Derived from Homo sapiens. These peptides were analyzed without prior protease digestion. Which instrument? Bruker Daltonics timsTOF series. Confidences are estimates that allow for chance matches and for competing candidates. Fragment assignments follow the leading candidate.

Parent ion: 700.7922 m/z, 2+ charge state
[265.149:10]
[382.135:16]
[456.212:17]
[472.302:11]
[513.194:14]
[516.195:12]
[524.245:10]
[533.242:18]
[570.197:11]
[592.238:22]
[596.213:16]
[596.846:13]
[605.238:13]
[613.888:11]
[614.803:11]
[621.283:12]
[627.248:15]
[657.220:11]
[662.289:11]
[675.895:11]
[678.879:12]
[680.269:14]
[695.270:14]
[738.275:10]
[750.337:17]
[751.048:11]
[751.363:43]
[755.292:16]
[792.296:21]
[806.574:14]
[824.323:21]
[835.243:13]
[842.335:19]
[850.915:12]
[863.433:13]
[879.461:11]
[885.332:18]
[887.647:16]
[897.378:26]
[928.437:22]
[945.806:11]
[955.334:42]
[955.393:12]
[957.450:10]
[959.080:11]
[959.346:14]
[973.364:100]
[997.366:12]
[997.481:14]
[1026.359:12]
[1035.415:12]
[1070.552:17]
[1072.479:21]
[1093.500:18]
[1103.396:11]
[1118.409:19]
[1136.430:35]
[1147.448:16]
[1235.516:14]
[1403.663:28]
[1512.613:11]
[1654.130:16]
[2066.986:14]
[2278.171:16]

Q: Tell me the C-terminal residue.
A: Residue: phenylalanine (F).

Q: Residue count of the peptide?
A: Residues: 11.

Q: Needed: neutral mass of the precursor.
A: From (m/z − 1.00728) × 2 we get 1399.570 Da.

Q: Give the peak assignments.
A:
y2 265.149
b4 513.194
b5 627.248
b6 755.292
b7 842.335
b8 973.364
b9 1136.430
b10 1235.516
b6-NH3 738.275
b7-H2O 824.323
b8-H2O 955.334
b9-H2O 1118.409
int. SMY 382.135

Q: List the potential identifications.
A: {"YYDANQSMYVF": 0.99}

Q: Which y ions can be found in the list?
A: y2.

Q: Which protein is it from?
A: F-box only protein 42 (FBXO42, Q6P3S6), residues 126 to 136.

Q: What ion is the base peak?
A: The peak at m/z 973.364 is b8: the first 8 residues (YYDANQSM), charge 1+.